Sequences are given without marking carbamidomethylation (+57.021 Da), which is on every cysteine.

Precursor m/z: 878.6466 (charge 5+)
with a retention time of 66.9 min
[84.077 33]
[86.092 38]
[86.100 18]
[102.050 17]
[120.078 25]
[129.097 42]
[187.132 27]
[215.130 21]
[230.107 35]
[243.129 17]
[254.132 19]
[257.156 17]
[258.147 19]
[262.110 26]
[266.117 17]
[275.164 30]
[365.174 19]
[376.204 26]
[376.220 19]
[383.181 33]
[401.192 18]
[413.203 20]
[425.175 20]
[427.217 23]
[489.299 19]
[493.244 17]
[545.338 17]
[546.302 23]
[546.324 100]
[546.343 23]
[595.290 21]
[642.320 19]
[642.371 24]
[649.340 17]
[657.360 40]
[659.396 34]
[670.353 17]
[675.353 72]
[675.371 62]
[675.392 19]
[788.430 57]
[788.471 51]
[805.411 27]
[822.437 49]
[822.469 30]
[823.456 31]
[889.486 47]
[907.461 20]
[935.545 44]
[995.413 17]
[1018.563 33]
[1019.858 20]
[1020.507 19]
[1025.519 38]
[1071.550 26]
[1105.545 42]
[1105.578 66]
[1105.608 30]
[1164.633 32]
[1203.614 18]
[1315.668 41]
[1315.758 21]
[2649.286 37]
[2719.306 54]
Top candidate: KVGIFNYITQFVNIHQEEEDENALKNPLSETLEGLTQK (prob. 90%)
PTMs: none
Calculated monoisotopic mass: 4388.2176 Da
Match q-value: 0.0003
Precursor neutral mass: 4388.197 Da
Assignments: 546.324 [y5], 1105.578 [y10], 675.371 [y6], 2719.306 [b23], 822.437 [b7], 889.486 [y8], 935.545 [b8], 657.360 [y6-H2O], 1025.519 [b26 3+], 659.396 [b6], 1018.563 [b9-H2O], 1164.633 [b10], 805.411 [b7-NH3], 642.371 [b6-NH3], 427.217 [int(PLSE)], 376.220 [y3], 258.147 [y2-NH3], 489.299 [y4], 545.338 [b5]

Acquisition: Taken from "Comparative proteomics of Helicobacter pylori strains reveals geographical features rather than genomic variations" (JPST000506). Conditions of this sample: organism: Helicobacter pylori. The peptides result from digestion with trypsin.